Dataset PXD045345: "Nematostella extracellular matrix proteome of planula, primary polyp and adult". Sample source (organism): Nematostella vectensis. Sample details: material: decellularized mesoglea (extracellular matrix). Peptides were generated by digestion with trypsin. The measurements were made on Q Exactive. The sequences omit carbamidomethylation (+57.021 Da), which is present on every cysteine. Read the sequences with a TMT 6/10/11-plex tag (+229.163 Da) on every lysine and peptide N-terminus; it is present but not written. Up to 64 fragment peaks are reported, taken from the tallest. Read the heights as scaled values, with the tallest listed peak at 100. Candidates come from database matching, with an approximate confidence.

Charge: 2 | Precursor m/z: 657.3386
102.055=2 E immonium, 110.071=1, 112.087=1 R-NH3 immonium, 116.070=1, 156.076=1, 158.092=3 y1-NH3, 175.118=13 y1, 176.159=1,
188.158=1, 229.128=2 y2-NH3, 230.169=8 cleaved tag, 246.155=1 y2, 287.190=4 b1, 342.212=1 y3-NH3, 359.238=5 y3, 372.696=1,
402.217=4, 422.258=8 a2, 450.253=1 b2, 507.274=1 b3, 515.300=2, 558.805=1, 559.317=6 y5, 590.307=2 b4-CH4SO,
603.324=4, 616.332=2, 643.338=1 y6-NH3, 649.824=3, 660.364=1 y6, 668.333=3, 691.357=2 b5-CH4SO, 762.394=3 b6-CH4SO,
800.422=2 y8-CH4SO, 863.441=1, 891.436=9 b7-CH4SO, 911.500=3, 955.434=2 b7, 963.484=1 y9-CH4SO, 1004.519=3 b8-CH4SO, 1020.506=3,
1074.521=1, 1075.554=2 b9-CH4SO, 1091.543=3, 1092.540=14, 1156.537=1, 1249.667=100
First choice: GYGM(ox)TAELAR, secure
Monoisotopic mass: 1312.6648 Da
Error: -1.7 ppm
Explained intensity: 36%
Cleavages seen: 8 of 9